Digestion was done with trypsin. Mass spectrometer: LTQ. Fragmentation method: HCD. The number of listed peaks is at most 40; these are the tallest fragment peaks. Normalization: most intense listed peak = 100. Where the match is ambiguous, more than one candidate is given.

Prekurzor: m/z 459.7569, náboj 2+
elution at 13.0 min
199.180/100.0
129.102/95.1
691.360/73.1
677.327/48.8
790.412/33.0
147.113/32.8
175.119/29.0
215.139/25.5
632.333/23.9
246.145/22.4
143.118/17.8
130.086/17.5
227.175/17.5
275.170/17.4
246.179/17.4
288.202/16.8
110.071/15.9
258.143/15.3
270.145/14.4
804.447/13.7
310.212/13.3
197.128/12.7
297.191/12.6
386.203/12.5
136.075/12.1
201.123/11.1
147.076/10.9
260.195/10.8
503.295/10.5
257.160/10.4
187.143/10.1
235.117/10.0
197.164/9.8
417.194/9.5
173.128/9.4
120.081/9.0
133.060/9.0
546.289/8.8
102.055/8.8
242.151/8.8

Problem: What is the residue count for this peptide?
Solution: 7 amino acid residues.

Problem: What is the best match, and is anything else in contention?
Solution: KLMEEIR
Est. probability: 98%

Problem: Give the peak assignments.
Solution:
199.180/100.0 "unassigned"
129.102/95.1 "unassigned"
691.360/73.1 "unassigned"
677.327/48.8 "y5"
790.412/33.0 "y6"
147.113/32.8 "unassigned"
175.119/29.0 "y1"
215.139/25.5 "unassigned"
632.333/23.9 "unassigned"
246.145/22.4 "unassigned"
143.118/17.8 "unassigned"
130.086/17.5 "unassigned"
227.175/17.5 "unassigned"
275.170/17.4 "unassigned"
246.179/17.4 "unassigned"
288.202/16.8 "y2"
110.071/15.9 "unassigned"
258.143/15.3 "unassigned"
270.145/14.4 "unassigned"
804.447/13.7 "unassigned"
310.212/13.3 "unassigned"
197.128/12.7 "unassigned"
297.191/12.6 "unassigned"
386.203/12.5 "unassigned"
136.075/12.1 "unassigned"
201.123/11.1 "unassigned"
147.076/10.9 "unassigned"
260.195/10.8 "unassigned"
503.295/10.5 "unassigned"
257.160/10.4 "unassigned"
187.143/10.1 "unassigned"
235.117/10.0 "unassigned"
197.164/9.8 "unassigned"
417.194/9.5 "unassigned"
173.128/9.4 "unassigned"
120.081/9.0 "unassigned"
133.060/9.0 "unassigned"
546.289/8.8 "y4"
102.055/8.8 "imm E"
242.151/8.8 "unassigned"

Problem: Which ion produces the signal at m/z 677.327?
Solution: The ion y5 accounts for m/z 677.327: the last 5 residues (MEEIR), charge 1+.

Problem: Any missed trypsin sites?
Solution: 1, namely after K1.